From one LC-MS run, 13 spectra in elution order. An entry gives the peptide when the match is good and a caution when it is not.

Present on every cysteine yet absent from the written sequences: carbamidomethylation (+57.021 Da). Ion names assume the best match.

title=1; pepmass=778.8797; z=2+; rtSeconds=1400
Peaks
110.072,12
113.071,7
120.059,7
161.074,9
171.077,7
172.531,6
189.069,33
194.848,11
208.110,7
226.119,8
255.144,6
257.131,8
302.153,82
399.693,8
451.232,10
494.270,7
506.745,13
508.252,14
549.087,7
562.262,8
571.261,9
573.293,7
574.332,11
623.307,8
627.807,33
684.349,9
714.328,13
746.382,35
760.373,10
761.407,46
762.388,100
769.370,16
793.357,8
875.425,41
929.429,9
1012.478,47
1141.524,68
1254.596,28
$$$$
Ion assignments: none
Peptide candidates: no reliable match

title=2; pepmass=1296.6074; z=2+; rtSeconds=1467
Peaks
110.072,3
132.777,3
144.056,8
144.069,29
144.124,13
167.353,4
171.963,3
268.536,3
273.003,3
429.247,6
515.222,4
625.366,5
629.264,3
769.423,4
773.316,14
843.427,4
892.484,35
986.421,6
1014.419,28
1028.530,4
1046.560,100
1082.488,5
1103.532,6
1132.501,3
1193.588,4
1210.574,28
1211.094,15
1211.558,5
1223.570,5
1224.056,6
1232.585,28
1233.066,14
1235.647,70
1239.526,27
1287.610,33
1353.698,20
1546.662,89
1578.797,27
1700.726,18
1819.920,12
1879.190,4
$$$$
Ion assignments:
y(12) 1046.560
b(17) 1546.662
y(10) 892.484
precursor-H2O++ 1287.610
y(27)++ 1210.574
b(11) 1014.419
y(18) 1578.797
b(14) 1239.526
y(15) 1353.698
b(19) 1700.726
b(8) 773.316
y(21) 1819.920
y(5) 429.247
a(11) 986.421
y(7) 625.366
b(28)++ 1223.570
b(24)++ 1082.488
b(5) 515.222
b(6) 629.264
immonium H 110.072
Peptide candidates: {"GDRGENGSP[+15.9949]GAPGAP[+15.9949]GHPGPP[+15.9949]GPVGPAGK": "35%"}

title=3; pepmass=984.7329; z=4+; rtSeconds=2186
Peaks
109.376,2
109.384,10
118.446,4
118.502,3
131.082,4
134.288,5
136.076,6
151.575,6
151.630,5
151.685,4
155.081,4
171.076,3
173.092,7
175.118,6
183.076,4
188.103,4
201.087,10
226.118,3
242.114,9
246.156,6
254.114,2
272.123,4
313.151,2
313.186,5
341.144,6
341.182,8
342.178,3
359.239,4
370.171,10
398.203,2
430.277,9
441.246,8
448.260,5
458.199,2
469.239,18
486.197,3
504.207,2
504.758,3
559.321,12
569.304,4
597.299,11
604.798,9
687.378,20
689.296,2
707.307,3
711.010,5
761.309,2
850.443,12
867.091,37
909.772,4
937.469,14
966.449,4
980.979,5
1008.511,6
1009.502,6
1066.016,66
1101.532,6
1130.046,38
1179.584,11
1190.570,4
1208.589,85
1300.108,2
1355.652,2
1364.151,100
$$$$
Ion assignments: none
Peptide candidates: unidentified

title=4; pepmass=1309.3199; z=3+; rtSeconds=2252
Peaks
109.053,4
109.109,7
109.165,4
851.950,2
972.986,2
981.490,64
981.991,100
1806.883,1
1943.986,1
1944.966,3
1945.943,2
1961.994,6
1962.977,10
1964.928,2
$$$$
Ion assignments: none
Peptide candidates: unidentified

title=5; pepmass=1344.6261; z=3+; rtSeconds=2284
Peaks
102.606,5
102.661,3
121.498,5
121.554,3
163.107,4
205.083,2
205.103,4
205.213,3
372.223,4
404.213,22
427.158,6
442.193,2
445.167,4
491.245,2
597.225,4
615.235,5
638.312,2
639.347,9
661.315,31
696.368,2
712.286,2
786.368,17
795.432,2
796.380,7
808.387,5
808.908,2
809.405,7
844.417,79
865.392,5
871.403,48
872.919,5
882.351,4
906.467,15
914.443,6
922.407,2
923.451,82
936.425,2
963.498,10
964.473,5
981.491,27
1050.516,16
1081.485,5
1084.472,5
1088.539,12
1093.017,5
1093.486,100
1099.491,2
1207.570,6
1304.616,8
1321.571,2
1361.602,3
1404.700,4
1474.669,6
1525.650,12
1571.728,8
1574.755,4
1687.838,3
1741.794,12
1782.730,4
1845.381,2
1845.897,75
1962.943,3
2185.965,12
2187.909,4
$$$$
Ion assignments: none
Peptide candidates: unassigned

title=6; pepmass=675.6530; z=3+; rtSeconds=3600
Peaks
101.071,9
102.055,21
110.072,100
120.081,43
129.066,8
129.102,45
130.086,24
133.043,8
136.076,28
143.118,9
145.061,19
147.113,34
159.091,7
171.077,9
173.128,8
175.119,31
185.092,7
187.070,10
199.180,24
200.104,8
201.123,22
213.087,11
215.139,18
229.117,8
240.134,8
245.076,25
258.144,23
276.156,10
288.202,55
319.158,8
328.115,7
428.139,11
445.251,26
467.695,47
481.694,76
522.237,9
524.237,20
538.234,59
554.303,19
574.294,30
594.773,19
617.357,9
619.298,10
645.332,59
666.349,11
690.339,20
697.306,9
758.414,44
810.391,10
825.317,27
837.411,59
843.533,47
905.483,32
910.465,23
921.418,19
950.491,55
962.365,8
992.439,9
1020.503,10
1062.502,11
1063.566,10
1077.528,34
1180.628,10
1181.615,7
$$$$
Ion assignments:
immonium H 110.072
b(8)++ 481.694
b(9)++ 538.234
y(7) 837.411
y(8) 950.491
y(1)-H2O 129.102
immonium F 120.081
y(1) 147.113
b(7) 825.317
y(1)-NH3 130.086
y(2)-H2O 258.144
int TV 201.123
immonium E 102.055
y(6) 690.339
b(10)++ 594.773
b(2) 213.087
y(9) 1063.566
y(5) 619.298
y(2) 276.156
immonium Q 101.071
immonium C(cam) 133.043
b(8) 962.365
int TV-CO 173.128
b(3) 328.115
a(2) 185.092
Peptide candidates: {"PDDHTVCHLLFANQTEK": "99%"}
Elemental formula: C87H133N25O29S; Precursor mass error: -2.5 ppm; Matched intensity: 48%; Bonds covered: 10 of 16; Protein's organism: Homo sapiens

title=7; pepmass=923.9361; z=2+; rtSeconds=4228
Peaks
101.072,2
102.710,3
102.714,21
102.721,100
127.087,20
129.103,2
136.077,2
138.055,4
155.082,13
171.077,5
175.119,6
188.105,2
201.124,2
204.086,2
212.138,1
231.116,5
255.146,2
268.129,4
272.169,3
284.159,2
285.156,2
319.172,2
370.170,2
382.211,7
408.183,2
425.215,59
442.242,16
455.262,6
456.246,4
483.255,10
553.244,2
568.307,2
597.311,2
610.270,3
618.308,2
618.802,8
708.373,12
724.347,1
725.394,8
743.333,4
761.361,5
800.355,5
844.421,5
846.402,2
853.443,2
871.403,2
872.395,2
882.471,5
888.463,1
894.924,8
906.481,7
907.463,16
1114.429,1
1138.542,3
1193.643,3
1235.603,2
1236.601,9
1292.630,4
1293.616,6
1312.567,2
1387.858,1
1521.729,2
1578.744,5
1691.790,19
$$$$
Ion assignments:
y(11) 1236.601
y(11)++ 618.802
y(1) 175.119
y(12) 1293.616
b(6) 610.270
b(5) 553.244
immonium Y 136.077
Peptide candidates: {"VCGVHGTSYGKGSYFAR isolated at M+1": "20%", "MNCCIGLGEKARGSHR isolated at M+1": "5%"}

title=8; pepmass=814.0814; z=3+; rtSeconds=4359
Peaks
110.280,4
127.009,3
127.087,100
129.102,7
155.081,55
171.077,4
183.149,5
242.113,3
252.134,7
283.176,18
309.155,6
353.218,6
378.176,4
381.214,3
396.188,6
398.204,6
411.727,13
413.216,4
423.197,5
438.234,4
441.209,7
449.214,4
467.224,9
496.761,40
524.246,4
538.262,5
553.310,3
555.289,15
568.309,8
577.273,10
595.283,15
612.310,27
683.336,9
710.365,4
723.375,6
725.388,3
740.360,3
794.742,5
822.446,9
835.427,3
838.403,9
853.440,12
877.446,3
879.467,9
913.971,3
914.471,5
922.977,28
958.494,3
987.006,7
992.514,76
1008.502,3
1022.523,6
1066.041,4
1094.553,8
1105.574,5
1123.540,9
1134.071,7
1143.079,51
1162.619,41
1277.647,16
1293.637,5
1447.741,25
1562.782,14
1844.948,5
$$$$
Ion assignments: none
Peptide candidates: unidentified

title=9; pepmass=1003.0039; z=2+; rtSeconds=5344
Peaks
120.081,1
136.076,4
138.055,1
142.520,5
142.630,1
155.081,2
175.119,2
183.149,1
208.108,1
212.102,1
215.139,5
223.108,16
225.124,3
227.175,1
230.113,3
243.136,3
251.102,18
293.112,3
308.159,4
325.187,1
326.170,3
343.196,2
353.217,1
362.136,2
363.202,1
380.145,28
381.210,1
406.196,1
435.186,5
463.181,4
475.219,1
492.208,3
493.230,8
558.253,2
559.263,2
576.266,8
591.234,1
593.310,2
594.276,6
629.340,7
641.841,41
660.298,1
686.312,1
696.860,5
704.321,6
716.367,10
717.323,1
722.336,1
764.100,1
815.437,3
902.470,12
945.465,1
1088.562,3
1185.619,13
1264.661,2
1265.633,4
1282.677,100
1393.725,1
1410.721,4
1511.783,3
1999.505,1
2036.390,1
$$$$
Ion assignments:
b(3) 380.145
immonium Y 136.076
b(2) 293.112
b(3)-H2O 362.136
y(1) 175.119
y(12) 1393.725
Peptide candidates: {"YESVMKTEPSIAEYTVR isolated at M+2": "40%"}

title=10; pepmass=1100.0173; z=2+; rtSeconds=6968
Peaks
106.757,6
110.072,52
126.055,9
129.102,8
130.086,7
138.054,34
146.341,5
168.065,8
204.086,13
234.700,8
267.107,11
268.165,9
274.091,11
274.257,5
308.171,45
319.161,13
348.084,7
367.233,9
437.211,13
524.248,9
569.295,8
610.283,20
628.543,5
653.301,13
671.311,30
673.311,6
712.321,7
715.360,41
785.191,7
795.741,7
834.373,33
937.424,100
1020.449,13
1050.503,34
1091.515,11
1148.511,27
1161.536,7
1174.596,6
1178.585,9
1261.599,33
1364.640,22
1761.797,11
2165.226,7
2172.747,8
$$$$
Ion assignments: none
Peptide candidates: unknown

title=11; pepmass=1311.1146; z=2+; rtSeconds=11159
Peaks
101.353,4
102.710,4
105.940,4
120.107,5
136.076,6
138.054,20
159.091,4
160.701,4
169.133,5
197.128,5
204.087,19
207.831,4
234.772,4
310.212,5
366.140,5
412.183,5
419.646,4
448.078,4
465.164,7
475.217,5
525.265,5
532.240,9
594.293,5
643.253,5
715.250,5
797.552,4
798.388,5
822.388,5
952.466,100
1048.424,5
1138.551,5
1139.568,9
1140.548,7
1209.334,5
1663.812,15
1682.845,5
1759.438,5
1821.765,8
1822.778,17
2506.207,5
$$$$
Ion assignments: none
Peptide candidates: no reliable match

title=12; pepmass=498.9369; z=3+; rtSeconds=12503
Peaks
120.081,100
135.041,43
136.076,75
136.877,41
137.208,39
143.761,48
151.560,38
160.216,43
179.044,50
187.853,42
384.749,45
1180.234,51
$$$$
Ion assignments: none
Peptide candidates: none found

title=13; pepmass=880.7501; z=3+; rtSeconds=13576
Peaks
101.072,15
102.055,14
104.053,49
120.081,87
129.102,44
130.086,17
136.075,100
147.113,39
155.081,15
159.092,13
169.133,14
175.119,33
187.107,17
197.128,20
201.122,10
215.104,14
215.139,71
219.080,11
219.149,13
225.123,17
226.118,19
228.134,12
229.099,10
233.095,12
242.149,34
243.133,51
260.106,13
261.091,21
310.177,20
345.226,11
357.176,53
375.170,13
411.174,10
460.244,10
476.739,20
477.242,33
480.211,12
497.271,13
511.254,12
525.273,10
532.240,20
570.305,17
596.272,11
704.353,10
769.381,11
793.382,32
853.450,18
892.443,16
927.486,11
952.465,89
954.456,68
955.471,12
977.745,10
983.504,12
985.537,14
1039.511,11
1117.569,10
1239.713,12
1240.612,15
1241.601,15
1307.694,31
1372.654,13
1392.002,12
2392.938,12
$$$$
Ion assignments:
immonium Y 136.075
immonium F 120.081
b(2) 215.139
y(7) 954.456
immonium M 104.053
y(1) 175.119
b(2)-H2O 197.128
b(7) 853.450
immonium Q 101.072
immonium E 102.055
b(9) 1039.511
b(13)-H2O++ 769.381
b(12)-NH3++ 704.353
Peptide candidates: {"TLFSQLYEGKEQMEFEESMRR isolated at M+2": "65%"}

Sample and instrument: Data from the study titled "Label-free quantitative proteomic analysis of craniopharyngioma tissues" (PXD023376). The biological source of the sample is Homo sapiens. Sample details: material: tumor tissue; clinical group: papillary craniopharyngioma. Peptides were generated by digestion with trypsin. Run on Q Exactive Plus, fragmented with HCD.